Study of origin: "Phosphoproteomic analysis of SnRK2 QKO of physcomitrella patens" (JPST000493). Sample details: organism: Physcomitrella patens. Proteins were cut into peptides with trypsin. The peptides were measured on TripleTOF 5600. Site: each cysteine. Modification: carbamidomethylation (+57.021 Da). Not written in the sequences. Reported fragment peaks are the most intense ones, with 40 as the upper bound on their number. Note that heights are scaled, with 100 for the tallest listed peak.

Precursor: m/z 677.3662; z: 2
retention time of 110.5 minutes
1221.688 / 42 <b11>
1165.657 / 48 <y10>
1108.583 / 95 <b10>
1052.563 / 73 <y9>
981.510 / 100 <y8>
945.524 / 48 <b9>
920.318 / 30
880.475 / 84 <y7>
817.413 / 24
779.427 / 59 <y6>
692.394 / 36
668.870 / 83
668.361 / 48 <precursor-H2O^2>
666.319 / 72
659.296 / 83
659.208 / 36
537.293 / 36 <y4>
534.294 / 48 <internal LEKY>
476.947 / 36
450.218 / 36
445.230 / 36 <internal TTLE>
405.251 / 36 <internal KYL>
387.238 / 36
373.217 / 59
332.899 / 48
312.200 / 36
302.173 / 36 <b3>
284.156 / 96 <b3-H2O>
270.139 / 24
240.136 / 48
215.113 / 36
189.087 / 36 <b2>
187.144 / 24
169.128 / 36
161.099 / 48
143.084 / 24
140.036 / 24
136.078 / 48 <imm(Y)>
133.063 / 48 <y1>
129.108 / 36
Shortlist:
1. STLATTLEKYLN, 99%
PTMs: none | Elemental formula: C60H100N14O21 | Share of listed intensity explained: 53% | Backbone bonds with an ion: 9 of 11